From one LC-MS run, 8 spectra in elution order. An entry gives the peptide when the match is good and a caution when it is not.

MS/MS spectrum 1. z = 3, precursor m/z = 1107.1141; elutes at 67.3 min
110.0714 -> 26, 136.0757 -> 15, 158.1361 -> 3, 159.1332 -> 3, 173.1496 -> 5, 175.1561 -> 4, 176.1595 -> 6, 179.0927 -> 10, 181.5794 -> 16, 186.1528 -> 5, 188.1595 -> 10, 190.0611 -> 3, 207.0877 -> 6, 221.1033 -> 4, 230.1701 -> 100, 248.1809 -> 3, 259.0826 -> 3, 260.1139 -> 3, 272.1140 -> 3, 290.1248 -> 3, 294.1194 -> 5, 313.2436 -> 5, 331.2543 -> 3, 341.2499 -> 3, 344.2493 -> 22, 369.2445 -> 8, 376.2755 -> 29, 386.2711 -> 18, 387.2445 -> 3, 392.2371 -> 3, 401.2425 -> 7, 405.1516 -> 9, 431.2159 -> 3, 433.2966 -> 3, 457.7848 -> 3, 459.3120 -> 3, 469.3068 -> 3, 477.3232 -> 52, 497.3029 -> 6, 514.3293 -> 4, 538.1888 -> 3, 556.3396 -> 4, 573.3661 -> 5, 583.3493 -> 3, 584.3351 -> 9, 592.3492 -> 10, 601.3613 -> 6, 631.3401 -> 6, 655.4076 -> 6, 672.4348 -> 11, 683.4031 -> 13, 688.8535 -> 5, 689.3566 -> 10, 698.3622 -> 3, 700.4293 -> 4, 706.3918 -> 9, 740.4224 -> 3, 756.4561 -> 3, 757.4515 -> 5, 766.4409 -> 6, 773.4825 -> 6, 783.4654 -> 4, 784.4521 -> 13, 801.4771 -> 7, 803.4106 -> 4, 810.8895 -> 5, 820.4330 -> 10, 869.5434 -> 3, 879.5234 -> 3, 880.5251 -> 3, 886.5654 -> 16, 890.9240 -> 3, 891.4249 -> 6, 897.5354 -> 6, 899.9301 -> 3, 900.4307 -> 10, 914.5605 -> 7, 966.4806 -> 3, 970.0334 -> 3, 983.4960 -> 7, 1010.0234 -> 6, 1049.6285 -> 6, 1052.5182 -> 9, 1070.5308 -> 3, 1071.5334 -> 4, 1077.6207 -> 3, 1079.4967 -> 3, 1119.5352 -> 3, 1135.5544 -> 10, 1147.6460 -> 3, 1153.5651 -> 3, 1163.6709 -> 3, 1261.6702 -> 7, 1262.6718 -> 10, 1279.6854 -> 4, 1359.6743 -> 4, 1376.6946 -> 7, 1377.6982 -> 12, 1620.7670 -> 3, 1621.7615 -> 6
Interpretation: (+229.16)-RQSVTIYS(+79.97)DDEDS(+79.97)HM(+15.99)S(+79.97)YNNDTK(+229.16) - fairly high
Formula: C122[13C]8H204N33[15N]2O58P3S; Mass error: -0.8 ppm; Residues the ladder does not order: S8-S16
Matched peaks: immonium H = 110.0714 | immonium Y = 136.0757 | whole tag = 230.1701 | y1 = 376.2755 | b1 = 386.2711 | b5-H2O 2+ = 392.2371 | b5 2+ = 401.2425 | b6 2+ = 457.7848 | y2-H2O = 459.3120 | y2 = 477.3232 | b2-NH3 = 497.3029 | b2 = 514.3293 | a3 = 573.3661 | b3-H2O = 583.3493 | b3-NH3 = 584.3351 | y3 = 592.3492 | b3 = 601.3613 | b9-H3PO4 2+ = 631.3401 | a4 = 672.4348 | b4-NH3 = 683.4031 | b10-H3PO4 2+ = 688.8535 | b4 = 700.4293 | y4 = 706.3918 | a5 = 773.4825 | b5-H2O = 783.4654 | b5-NH3 = 784.4521 | b5 = 801.4771 | y5-NH3 = 803.4106 | b12-H3PO4 2+ = 810.8895 | y5 = 820.4330 | a6 = 886.5654 | b6-NH3 = 897.5354 | b6 = 914.5605 | y6-NH3 = 966.4806 | y6 = 983.4960 | a7 = 1049.6285 | y7-H3PO4 = 1052.5182 | b7 = 1077.6207 | b9-H3PO4 = 1261.6702 | b9-H3PO4 M+1 = 1262.6718 | b10-H3PO4 = 1376.6946 | b12-H3PO4 = 1620.7670 | b12-H3PO4 M+1 = 1621.7615

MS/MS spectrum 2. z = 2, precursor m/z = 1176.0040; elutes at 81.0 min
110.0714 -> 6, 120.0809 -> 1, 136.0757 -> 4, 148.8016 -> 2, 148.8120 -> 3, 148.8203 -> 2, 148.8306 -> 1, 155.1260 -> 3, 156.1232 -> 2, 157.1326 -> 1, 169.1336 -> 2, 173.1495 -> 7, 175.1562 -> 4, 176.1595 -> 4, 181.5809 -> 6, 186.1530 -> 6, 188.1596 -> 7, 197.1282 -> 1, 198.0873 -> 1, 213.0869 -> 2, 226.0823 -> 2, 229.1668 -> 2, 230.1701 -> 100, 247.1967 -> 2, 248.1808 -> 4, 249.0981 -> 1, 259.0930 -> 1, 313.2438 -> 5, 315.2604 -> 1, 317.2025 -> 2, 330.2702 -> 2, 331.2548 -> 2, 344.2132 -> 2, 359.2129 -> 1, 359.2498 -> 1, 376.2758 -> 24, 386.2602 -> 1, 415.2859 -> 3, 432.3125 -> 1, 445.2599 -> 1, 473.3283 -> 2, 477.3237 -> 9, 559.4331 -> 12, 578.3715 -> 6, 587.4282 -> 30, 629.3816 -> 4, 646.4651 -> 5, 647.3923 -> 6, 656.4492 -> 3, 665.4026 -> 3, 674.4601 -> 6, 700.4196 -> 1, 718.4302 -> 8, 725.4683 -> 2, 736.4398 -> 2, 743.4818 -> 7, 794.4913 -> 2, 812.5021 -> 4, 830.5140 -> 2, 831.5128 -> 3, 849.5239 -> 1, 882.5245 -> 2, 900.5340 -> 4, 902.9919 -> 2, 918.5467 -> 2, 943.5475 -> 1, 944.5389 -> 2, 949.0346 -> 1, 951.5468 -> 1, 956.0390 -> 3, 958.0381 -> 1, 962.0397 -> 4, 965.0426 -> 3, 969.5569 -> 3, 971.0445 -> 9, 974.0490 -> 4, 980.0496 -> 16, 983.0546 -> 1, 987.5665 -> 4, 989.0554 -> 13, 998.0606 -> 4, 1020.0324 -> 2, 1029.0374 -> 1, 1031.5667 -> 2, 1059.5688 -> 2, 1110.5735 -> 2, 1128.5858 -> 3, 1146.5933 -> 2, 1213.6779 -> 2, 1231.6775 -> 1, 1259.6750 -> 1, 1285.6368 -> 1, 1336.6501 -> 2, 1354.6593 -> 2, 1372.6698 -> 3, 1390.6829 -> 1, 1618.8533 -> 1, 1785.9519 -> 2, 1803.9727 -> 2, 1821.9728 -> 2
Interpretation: (+229.16)-K(+229.16)SS(+79.97)S(+79.97)C(+57.02)S(+79.97)S(+79.97)LASTTK(+229.16) - fairly high; else (+229.16)-K(+229.16)S(+79.97)SS(+79.97)C(+57.02)S(+79.97)S(+79.97)LASTTK(+229.16) - very low
Formula: C76[13C]12H158N19[15N]3O41P4S; Mass error: -0.2 ppm; Residues the ladder does not order: S3-S7
Matched peaks for the first candidate: whole tag = 230.1701 | y1-NH3 = 359.2498 | y1 = 376.2758 | y2 = 477.3237 | a1 = 559.4331 | y3 = 578.3715 | b1 = 587.4282 | a2 = 646.4651 | y4-H2O = 647.3923 | b2-H2O = 656.4492 | y4 = 665.4026 | b2 = 674.4601 | y5-H2O = 718.4302 | y5 = 736.4398 | b3-H3PO4 = 743.4818 | y6-H2O = 831.5128 | y6 = 849.5239 | y7-H3PO4 = 918.5467

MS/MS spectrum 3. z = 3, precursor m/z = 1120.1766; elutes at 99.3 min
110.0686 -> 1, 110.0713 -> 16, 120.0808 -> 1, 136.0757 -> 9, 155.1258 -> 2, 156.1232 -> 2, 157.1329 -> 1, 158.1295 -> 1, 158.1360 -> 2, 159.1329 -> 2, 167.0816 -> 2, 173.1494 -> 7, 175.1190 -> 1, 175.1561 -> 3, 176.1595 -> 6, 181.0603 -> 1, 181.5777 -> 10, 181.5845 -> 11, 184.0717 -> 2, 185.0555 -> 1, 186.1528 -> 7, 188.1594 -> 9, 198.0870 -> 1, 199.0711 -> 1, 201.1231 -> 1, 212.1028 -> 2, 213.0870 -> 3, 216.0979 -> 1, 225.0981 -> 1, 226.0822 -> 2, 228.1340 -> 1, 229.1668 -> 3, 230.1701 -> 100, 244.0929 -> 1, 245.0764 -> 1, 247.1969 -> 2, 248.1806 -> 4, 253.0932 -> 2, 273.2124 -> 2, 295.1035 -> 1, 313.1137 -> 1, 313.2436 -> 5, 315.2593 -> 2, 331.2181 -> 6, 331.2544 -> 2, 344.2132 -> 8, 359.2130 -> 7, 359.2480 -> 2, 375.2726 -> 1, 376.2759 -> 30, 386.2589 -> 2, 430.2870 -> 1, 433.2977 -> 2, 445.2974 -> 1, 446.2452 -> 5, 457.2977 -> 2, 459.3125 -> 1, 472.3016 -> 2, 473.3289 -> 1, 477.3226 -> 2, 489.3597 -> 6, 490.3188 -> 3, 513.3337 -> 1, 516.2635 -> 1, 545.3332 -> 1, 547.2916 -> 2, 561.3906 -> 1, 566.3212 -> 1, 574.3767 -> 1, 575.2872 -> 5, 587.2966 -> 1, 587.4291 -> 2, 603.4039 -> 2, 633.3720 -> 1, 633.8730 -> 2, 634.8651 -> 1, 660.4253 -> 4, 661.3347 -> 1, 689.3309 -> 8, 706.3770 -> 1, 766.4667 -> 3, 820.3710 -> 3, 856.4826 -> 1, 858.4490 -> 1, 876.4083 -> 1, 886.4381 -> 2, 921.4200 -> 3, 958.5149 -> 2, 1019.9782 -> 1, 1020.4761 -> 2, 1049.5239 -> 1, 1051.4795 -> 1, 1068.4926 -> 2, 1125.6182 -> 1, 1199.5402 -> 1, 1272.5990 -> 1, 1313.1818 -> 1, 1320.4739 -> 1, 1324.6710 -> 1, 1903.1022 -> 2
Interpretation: (+229.16)-ESENMTFETK(+229.16)DS(+79.97)T(+79.97)DAGTEYNIK(+229.16) as its M+1 isotope - very low; else (+229.16)-ESENMTFETK(+229.16)DS(+79.97)TDAGT(+79.97)EYNIK(+229.16) as its M+1 isotope - very low; else (+229.16)-ESENMTFETK(+229.16)DST(+79.97)DAGT(+79.97)EYNIK(+229.16) as its M+1 isotope - very low; else (+229.16)-ESENMTFET(+79.97)K(+229.16)DS(+79.97)TDAGTEYNIK(+229.16) as its M+1 isotope - very low
Matched peaks for the first candidate: immonium F = 120.0808 | immonium Y = 136.0757 | whole tag = 230.1701 | internal DAG = 244.0929 | a1 = 331.2181 | b1 = 359.2130 | y1-NH3 = 359.2480 | y1 = 376.2759 | b2 = 446.2452 | y2 = 489.3597 | a3 = 547.2916 | b3 = 575.2872 | y3 = 603.4039 | a4 = 661.3347 | b4 = 689.3309 | y4 = 766.4667 | b5 = 820.3710 | b6 = 921.4200 | b7 = 1068.4926

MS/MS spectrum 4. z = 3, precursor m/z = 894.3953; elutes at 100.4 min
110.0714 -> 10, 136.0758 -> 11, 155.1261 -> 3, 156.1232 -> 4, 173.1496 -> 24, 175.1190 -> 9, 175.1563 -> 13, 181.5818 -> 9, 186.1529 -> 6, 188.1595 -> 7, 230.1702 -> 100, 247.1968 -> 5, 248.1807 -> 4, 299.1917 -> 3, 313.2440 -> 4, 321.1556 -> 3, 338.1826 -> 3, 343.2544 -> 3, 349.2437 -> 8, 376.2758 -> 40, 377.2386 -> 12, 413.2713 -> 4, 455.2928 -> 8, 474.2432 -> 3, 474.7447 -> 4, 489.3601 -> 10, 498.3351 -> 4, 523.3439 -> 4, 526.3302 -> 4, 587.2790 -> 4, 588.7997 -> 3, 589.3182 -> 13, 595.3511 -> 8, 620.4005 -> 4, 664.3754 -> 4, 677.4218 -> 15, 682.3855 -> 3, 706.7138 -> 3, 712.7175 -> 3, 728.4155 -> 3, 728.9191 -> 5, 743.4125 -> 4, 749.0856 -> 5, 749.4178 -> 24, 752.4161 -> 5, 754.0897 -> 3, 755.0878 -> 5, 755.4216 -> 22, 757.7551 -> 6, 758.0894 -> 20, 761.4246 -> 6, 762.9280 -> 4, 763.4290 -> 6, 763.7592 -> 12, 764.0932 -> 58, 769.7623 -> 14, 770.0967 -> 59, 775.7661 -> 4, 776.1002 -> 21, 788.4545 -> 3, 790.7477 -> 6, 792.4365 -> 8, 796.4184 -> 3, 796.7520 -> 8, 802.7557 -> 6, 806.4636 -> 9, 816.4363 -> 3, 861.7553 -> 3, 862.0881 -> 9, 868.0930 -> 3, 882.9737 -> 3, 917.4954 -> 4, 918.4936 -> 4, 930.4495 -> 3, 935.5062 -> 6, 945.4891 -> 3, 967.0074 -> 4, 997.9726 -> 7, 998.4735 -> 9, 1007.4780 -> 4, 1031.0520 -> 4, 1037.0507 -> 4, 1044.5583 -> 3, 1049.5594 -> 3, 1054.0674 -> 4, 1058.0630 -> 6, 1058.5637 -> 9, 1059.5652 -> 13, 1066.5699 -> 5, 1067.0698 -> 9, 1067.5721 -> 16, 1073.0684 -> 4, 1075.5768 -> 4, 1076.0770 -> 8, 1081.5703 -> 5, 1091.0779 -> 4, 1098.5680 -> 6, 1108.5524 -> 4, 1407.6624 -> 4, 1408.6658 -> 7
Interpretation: (+229.16)-S(+79.97)RAS(+79.97)ST(+79.97)S(+79.97)K(+229.16)YEEGMLK(+229.16) - very low; else (+229.16)-S(+79.97)RAS(+79.97)S(+79.97)TS(+79.97)K(+229.16)YEEGMLK(+229.16) - very low; else (+229.16)-S(+79.97)RASS(+79.97)T(+79.97)S(+79.97)K(+229.16)YEEGMLK(+229.16) - very low
Matched peaks for the first candidate: immonium Y = 136.0758 | whole tag = 230.1702 | y1 = 376.2758 | b2-H3PO4 = 455.2928 | y2 = 489.3601 | b3-H3PO4 = 526.3302 | y3 = 620.4005 | y4 = 677.4218 | y8 2+ = 728.4155 | y8 2+ M+1 = 728.9191 | y9-H3PO4 2+ = 762.9280 | y9-H3PO4 2+ M+1 = 763.4290 | y5-H2O = 788.4545 | y5 = 806.4636 | y6-H2O = 917.4954 | y6 = 935.5062 | y7 = 1098.5680

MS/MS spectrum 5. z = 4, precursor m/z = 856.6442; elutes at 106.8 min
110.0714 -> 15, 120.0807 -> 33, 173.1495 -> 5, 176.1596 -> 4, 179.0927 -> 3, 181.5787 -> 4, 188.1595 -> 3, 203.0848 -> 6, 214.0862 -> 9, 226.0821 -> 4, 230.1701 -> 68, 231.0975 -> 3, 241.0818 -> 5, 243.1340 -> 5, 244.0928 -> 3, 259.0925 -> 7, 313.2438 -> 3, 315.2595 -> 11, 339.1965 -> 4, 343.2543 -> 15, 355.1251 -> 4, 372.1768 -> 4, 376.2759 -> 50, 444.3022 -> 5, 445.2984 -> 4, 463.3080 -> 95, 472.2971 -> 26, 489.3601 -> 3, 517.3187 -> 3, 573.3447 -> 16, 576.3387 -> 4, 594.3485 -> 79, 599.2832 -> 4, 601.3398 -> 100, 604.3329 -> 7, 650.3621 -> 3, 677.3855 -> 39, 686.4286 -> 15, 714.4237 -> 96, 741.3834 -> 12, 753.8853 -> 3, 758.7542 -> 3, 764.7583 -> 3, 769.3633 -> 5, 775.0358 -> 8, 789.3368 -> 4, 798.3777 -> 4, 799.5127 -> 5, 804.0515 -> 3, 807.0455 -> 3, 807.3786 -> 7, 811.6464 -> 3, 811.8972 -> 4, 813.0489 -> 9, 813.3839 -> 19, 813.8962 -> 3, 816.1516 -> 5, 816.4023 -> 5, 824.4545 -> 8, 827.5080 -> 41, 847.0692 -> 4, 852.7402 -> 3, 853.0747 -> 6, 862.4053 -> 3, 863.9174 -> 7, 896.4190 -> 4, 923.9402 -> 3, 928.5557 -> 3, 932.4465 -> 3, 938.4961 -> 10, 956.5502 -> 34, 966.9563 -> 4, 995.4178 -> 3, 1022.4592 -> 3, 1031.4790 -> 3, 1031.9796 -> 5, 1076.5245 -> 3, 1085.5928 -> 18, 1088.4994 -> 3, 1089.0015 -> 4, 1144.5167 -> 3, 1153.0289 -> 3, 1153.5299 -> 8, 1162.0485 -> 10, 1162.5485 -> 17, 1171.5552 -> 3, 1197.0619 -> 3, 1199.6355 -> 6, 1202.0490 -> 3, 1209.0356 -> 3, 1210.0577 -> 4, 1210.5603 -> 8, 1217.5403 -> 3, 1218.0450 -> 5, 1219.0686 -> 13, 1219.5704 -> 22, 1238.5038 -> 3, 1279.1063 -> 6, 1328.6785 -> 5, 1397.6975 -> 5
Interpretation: (+229.16)-LEEIIEENES(+79.97)HTERTEGDNFM(+15.99)MSK(+229.16) as its M+1 isotope - low; else (+229.16)-LEEIIEENESHTERT(+79.97)EGDNFM(+15.99)MSK(+229.16) as its M+1 isotope - very low; else (+229.16)-LEEIIEENESHT(+79.97)ERTEGDNFM(+15.99)MSK(+229.16) as its M+1 isotope - very low
Matched peaks for the first candidate: immonium H = 110.0714 | immonium F = 120.0807 | internal EN-H2O = 226.0821 | whole tag = 230.1701 | internal TE = 231.0975 | internal EE-H2O = 241.0818 | internal EI = 243.1340 | internal EN = 244.0928 | internal EE = 259.0925 | a1 = 315.2595 | b1 = 343.2543 | internal EEI = 372.1768 | y1 = 376.2759 | a2 = 444.3022 | y2-H2O = 445.2984 | y2 = 463.3080 | b2 = 472.2971 | a3 = 573.3447 | y3-H2O = 576.3387 | y3 = 594.3485 | b3 = 601.3398 | y4-CH4SO = 677.3855 | a4 = 686.4286 | b4 = 714.4237 | y4 = 741.3834 | a5 = 799.5127 | y5-CH4SO = 824.4545 | b5 = 827.5080 | a6 = 928.5557 | y6-CH4SO = 938.4961 | b6 = 956.5502 | b7 = 1085.5928 | b17-H2O 2+ = 1144.5167 | b17 2+ = 1153.5299 | b18-H3PO4 2+ = 1162.0485 | b18-H3PO4 2+ M+1 = 1162.5485 | b8 = 1199.6355 | b19-H3PO4 2+ = 1219.0686 | b19-H3PO4 2+ M+1 = 1219.5704 | b9 = 1328.6785 | b10-H3PO4 = 1397.6975

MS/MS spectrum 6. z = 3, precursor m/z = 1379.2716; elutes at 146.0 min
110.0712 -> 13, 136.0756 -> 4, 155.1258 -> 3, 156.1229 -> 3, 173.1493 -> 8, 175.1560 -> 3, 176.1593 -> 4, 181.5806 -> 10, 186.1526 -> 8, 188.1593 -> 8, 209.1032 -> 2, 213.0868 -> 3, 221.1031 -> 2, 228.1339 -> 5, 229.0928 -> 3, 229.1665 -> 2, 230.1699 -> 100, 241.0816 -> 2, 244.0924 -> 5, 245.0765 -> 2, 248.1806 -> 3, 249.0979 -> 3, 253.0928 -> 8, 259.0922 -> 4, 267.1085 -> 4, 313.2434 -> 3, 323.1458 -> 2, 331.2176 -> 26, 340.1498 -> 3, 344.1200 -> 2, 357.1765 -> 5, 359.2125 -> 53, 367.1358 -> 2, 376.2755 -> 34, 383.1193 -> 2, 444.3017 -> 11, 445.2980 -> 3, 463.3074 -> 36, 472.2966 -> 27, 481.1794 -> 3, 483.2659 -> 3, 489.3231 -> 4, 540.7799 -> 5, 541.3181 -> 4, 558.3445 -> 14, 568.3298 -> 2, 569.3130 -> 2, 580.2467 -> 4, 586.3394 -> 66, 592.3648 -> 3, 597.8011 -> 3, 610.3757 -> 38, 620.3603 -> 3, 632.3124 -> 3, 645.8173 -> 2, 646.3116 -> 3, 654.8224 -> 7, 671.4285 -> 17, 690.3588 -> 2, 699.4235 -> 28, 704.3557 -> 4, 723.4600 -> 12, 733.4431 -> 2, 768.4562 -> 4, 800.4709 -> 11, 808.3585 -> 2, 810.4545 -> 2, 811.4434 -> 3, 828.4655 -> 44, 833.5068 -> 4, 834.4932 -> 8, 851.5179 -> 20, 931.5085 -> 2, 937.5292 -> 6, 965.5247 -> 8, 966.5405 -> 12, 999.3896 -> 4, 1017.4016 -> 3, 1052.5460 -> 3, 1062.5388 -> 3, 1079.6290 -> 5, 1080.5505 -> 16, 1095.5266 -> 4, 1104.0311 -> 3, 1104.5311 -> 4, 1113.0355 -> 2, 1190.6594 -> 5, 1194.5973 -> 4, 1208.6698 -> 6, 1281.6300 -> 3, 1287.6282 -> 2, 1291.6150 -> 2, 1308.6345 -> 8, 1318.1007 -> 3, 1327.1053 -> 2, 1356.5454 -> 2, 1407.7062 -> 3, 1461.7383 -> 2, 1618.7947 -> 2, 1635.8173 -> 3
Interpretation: (+229.16)-ELNLEHDNNVLDEYNS(+79.97)RNS(+79.97)S(+79.97)DEIDQIFSK(+229.16) - very low; else (+229.16)-ELNLEHDNNVLDEY(+79.97)NSRNS(+79.97)S(+79.97)DEIDQIFSK(+229.16) - very low; else (+229.16)-ELNLEHDNNVLDEY(+79.97)NS(+79.97)RNS(+79.97)SDEIDQIFSK(+229.16) - very low; else (+229.16)-ELNLEHDNNVLDEY(+79.97)NS(+79.97)RNSS(+79.97)DEIDQIFSK(+229.16) - very low
Matched peaks for the first candidate: immonium H = 110.0712 | immonium Y = 136.0756 | internal LN = 228.1339 | internal NN = 229.0928 | whole tag = 230.1699 | internal DQ = 244.0924 | internal DE = 245.0765 | internal EH-H2O = 249.0979 | internal HD = 253.0928 | internal EH = 267.1085 | a1 = 331.2176 | internal DNN = 344.1200 | internal NLE = 357.1765 | b1 = 359.2125 | internal HDN = 367.1358 | y1 = 376.2755 | a2 = 444.3017 | y2-H2O = 445.2980 | y2 = 463.3074 | b2 = 472.2966 | internal HDNN = 481.1794 | b6 2+ = 483.2659 | b7 2+ = 540.7799 | a3 = 558.3445 | b3-H2O = 568.3298 | b3-NH3 = 569.3130 | b3 = 586.3394 | y3-H2O = 592.3648 | b8 2+ = 597.8011 | y3 = 610.3757 | b9-H2O 2+ = 645.8173 | b9-NH3 2+ = 646.3116 | b9 2+ = 654.8224 | a4 = 671.4285 | b4 = 699.4235 | b10 2+ = 704.3557 | y4 = 723.4600 | a5 = 800.4709 | b5-H2O = 810.4545 | b5-NH3 = 811.4434 | b5 = 828.4655 | y5-H2O = 833.5068 | y5-NH3 = 834.4932 | y5 = 851.5179 | a6 = 937.5292 | b6 = 965.5247 | y6 = 966.5405 | b7-H2O = 1062.5388 | y7 = 1079.6290 | b7 = 1080.5505 | y8-H2O = 1190.6594 | b8 = 1194.5973 | y8 = 1208.6698 | b9-NH3 = 1291.6150 | b9 = 1308.6345 | y19-NH3 2+ = 1356.5454 | b10 = 1407.7062 | b12-NH3 = 1618.7947 | b12 = 1635.8173

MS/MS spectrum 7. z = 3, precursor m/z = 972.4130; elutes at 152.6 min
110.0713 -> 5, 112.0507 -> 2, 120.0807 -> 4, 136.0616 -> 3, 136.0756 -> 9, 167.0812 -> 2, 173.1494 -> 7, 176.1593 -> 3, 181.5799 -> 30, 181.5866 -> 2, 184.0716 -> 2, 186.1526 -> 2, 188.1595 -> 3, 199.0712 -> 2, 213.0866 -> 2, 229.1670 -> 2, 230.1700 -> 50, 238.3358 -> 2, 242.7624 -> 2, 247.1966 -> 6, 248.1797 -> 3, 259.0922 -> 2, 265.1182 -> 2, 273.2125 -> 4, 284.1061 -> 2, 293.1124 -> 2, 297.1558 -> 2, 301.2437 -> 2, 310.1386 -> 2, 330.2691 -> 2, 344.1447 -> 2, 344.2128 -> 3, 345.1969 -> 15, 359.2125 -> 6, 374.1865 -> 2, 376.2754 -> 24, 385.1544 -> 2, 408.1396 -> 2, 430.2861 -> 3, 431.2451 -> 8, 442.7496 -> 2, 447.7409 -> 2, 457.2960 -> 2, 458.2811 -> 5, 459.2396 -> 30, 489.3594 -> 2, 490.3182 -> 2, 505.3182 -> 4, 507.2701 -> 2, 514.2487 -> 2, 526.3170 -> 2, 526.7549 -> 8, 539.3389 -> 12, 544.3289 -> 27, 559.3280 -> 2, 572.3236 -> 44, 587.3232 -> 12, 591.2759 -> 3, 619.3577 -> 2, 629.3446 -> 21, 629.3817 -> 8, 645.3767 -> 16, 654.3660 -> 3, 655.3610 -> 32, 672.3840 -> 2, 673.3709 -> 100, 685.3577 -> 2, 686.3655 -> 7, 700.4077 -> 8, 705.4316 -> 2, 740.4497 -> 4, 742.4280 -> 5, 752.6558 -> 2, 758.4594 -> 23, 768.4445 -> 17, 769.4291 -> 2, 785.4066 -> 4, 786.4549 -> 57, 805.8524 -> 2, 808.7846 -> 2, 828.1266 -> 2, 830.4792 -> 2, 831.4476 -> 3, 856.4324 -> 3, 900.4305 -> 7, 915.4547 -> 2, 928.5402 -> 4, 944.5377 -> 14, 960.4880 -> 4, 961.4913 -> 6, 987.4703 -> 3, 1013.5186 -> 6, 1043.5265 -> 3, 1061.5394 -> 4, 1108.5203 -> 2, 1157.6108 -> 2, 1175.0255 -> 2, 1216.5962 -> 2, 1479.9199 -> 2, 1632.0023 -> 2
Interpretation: (+229.16)-VENNTS(+79.97)MT(+79.97)EYEDVIDMDYK(+229.16) as its M+1 isotope - very low; else (+229.16)-VENNT(+79.97)SMT(+79.97)EYEDVIDMDYK(+229.16) as its M+1 isotope - very low; else (+229.16)-VENNTS(+79.97)MTEY(+79.97)EDVIDMDYK(+229.16) as its M+1 isotope - very low; else (+229.16)-VENNT(+79.97)SMTEY(+79.97)EDVIDMDYK(+229.16) as its M+1 isotope - very low
Matched peaks for the first candidate: immonium Y = 136.0756 | whole tag = 230.1700 | a1 = 301.2437 | internal EDV = 344.1447 | y1 = 376.2754 | internal YED = 408.1396 | a2 = 430.2861 | b2 = 458.2811 | y2 = 539.3389 | a3 = 544.3289 | b3 = 572.3236 | y3 = 654.3660 | b4 = 686.3655 | y4 = 785.4066 | b6-H3PO4 = 856.4324 | y5 = 900.4305 | b7-H3PO4 = 987.4703 | y6 = 1013.5186

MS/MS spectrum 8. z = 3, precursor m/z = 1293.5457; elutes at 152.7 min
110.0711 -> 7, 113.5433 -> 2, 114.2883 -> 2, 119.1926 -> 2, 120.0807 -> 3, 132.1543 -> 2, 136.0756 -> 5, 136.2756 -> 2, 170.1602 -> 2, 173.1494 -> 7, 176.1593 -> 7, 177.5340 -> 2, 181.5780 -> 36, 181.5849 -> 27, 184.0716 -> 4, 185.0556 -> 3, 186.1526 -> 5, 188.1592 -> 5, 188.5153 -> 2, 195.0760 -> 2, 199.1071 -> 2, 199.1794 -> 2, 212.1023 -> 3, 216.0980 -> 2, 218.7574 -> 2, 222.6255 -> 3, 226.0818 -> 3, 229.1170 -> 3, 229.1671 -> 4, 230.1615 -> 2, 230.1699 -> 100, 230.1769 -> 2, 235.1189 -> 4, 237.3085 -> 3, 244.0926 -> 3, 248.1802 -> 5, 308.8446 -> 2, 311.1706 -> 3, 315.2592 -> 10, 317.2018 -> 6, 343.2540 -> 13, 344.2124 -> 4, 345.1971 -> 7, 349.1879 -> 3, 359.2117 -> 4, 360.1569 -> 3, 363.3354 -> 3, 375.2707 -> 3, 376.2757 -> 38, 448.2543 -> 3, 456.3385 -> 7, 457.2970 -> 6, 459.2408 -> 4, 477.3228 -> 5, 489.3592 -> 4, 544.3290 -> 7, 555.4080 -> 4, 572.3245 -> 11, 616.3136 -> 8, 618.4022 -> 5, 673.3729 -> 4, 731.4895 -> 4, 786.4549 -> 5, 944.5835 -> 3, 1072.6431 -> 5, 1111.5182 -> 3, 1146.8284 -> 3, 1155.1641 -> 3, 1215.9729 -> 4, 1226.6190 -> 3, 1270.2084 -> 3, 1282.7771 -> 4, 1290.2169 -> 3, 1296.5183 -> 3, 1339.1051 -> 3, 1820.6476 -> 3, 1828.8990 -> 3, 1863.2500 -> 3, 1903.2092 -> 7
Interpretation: (+229.16)-INDS(+79.97)DNS(+79.97)S(+79.97)DDS(+79.97)EK(+229.16)DLDNYENVLELK(+229.16) - very low; else (+229.16)-INDS(+79.97)DNSS(+79.97)DDS(+79.97)EK(+229.16)DLDNY(+79.97)ENVLELK(+229.16) - very low; else (+229.16)-INDS(+79.97)DNS(+79.97)S(+79.97)DDSEK(+229.16)DLDNY(+79.97)ENVLELK(+229.16) - very low; else (+229.16)-INDS(+79.97)DNS(+79.97)SDDS(+79.97)EK(+229.16)DLDNY(+79.97)ENVLELK(+229.16) - very low
Matched peaks for the first candidate: immonium Y = 136.0756 | whole tag = 230.1699 | a1 = 315.2592 | b1 = 343.2540 | y1 = 376.2757 | b2 = 457.2970 | y2 = 489.3592 | a3 = 544.3290 | b3 = 572.3245 | y3 = 618.4022 | y4 = 731.4895

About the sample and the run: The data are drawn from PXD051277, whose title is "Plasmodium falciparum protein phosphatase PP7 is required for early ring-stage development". Biological source: Plasmodium falciparum 3D7. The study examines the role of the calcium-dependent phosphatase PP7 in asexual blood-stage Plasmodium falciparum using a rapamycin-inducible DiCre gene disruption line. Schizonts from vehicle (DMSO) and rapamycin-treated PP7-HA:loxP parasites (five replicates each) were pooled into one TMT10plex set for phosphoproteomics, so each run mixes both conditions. Sample conditions: strain: 3D7 DiCre PP7-HA:loxP; material: schizonts (saponin-lysed parasite pellet); medium: RPMI 1640 with Albumax II in human erythrocytes; extract: SMOAC phosphopeptide enrichment, basic reversed-phase fractionation; tmt channels: vehicle (DMSO) vs rapamycin-induced PP7 disruption, 5 each; fraction: fraction 4. enzyme=trypsin. Acquired on Orbitrap Eclipse with HCD.